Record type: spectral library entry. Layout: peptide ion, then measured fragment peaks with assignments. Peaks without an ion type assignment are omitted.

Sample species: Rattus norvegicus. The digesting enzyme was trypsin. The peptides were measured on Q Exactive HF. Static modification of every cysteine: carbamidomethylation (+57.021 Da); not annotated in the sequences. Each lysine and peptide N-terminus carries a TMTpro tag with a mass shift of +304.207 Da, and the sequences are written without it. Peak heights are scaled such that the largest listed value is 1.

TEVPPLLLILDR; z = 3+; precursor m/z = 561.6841
175.119 [0.25] y1+
183.149 [0.08] PL-CO internal
199.180 [0.05] LL-CO internal
211.144 [0.08] PL internal
227.175 [0.06] LL internal
273.119 [0.03] y2-NH3+
290.146 [0.03] y2+
308.197 [0.06] PPL internal
324.228 [0.06] PLL internal
340.259 [0.03] LLL internal
386.203 [0.04] y3-NH3+
403.230 [0.09] y3+
406.262 [0.07] b1+
421.281 [0.04] PPLL internal
437.312 [0.04] PLLL internal
507.310 [0.07] a2+
516.314 [0.22] y4+
517.293 [0.03] b2-H2O+
535.305 [0.70] b2+
606.378 [0.18] a3+
616.362 [0.05] b3-H2O+
629.398 [0.34] y5+
634.373 [1.00] b3+
731.425 [0.13] b4+
742.482 [0.41] y6+
828.478 [0.03] b5+
855.566 [0.23] y7+
941.563 [0.08] b6+
952.619 [0.71] y8+
1049.672 [0.35] y9+
Certainty: secure

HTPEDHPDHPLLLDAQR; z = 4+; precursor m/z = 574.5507
110.071 [0.77] immonium H
175.119 [0.15] y1+
183.149 [0.31] PL-CO internal
211.144 [0.17] PL internal
221.640 [0.19] b1++
350.146 [0.16] DHP internal
374.215 [0.39] y3+
414.279 [0.12] a1+
442.274 [0.35] b1+
479.189 [0.08] PEDH internal
489.242 [0.28] y4+
515.326 [0.08] a2+
543.321 [0.31] b2+
602.326 [0.49] y5+
691.269 [0.10] PEDHPD internal
715.410 [1.00] y6+
828.494 [0.38] y7+
866.434 [0.13] b5-H2O+
884.444 [0.29] b5+
925.547 [0.78] y8+
993.508 [0.13] a6+
1003.492 [0.08] b6-H2O+
1021.503 [0.25] b6+
1062.606 [0.21] y9+
1215.573 [0.17] b8-H2O+
1233.583 [0.46] b8+
1274.687 [0.27] y11+
1342.647 [0.51] a9+
1352.631 [0.22] b9-H2O+
1370.642 [0.65] b9+
1411.746 [0.07] y12+
1752.869 [0.19] y15+
Certainty: secure

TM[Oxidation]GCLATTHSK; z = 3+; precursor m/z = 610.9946
110.071 [0.81] immonium H
305.215 [0.10] intact tag
406.262 [0.08] b1+
451.320 [0.40] y1+
538.352 [1.00] y2+
553.298 [0.07] b2+
657.400 [0.16] y3-H2O+
675.412 [0.84] y3+
706.352 [0.31] b4-CH4SO+
742.356 [0.09] a4+
770.350 [0.46] b4+
776.459 [0.33] y4+
819.435 [0.17] b5-CH4SO+
877.506 [0.20] y5+
883.435 [0.17] b5+
890.473 [0.18] b6-CH4SO+
948.544 [0.13] y6+
954.471 [0.15] b6+
991.522 [0.12] b7-CH4SO+
1092.573 [0.07] b8-CH4SO+
1830.967 [0.13] parent+
Certainty: secure